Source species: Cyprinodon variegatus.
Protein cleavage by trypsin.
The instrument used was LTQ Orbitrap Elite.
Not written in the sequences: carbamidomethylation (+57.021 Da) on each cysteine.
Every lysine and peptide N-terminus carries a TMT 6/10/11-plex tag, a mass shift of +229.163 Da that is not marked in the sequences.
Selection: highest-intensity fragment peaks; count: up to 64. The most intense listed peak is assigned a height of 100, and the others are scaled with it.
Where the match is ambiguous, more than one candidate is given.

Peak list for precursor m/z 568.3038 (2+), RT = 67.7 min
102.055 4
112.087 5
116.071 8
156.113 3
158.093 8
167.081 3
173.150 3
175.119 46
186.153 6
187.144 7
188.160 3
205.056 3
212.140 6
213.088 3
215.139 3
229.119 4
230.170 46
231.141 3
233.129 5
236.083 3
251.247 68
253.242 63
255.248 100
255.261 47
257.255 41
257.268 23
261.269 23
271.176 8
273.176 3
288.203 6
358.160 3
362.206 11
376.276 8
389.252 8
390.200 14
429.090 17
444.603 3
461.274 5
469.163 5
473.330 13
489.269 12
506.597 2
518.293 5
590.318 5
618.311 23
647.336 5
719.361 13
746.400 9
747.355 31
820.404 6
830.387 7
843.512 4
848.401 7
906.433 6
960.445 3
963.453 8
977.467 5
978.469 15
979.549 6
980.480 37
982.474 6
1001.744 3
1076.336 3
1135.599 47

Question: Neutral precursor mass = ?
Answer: Neutral mass: 1134.593 Da; formula: (m/z − 1.00728) × 2.

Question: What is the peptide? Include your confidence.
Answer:
  CVEETLR (very strong)

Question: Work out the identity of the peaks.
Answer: {"E immonium": 102.055, "R-NH3 immonium": 112.087, "y1-NH3": 158.093, "y1": 175.119, "cleaved tag": 230.170, "y2-NH3": 271.176, "y2": 288.203, "internal-VEE": 358.160, "a1": 362.206, "y3": 389.252, "b1": 390.200, "a2": 461.274, "b2": 489.269, "y4": 518.293, "a3": 590.318, "b3": 618.311, "y5": 647.336, "a4": 719.361, "y6": 746.400, "b4": 747.355, "a5": 820.404, "b5-H2O": 830.387, "b5": 848.401, "prec": 1135.599}

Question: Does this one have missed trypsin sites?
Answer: None.

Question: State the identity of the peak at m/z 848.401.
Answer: m/z 848.401: b5, the first 5 residues (CVEET), charge 1+.

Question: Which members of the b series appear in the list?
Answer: b1, b2, b3, b4 and b5.